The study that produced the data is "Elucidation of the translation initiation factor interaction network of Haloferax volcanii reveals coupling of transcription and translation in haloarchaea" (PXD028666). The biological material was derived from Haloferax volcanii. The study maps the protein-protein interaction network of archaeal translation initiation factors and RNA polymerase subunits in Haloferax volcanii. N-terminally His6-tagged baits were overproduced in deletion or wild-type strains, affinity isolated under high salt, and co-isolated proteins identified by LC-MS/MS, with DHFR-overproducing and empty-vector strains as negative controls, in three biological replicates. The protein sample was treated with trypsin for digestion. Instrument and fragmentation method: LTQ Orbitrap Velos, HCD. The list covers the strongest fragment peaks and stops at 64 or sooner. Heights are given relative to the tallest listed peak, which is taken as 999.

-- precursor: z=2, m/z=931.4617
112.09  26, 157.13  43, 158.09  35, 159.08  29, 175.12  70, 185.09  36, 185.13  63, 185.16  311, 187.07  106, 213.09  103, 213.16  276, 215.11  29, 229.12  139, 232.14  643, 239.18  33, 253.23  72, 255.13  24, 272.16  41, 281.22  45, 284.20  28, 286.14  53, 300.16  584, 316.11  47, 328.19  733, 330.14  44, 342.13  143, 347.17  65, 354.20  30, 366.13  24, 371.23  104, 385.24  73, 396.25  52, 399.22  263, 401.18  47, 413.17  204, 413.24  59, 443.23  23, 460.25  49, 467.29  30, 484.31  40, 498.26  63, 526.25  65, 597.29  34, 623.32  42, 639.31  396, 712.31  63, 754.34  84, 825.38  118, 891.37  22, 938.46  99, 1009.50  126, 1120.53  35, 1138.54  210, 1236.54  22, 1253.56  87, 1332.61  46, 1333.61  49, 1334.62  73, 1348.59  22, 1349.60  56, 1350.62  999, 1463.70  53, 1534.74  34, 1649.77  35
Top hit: no reliable match
Observed mass: 1860.909 Da